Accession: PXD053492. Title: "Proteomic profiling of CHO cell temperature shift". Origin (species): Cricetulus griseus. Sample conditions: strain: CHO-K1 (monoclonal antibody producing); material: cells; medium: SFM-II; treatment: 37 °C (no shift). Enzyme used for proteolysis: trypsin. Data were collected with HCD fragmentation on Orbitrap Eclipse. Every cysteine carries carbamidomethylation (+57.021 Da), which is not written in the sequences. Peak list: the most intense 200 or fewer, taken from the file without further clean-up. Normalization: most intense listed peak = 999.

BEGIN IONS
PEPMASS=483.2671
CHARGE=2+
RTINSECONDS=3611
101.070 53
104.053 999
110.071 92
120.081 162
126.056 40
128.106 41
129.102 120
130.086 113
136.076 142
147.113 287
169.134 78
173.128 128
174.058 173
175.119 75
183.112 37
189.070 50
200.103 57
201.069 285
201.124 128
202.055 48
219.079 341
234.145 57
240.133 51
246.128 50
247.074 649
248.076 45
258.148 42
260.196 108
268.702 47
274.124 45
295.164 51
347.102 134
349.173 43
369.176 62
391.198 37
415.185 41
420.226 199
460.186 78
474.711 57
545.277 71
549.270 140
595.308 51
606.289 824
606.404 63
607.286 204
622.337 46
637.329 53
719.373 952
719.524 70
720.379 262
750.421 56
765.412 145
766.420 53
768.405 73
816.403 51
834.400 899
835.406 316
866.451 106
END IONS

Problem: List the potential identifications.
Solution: VTGLFVDSK
Reliability: 99%
Not ruled out: none

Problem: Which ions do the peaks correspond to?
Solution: y1 (147.113), y2 (234.145), y3 (349.173), y5 (595.308), y7 (765.412), y8 (866.451), b2 (201.124), b3 (258.148), y1-H2O (129.102), y1-NH3 (130.086), b2-H2O (183.112), b3-H2O (240.133), a2 (173.128), imm(F) (120.081), y7 M+1 (766.420)
Likely interfering peptide: MDLGECLK/2 at m/z 483.22, with b2 (247.074), y2 (260.196), y3 (420.226), y4 (549.270), y5 (606.289), y6 (719.373), y7 (834.400)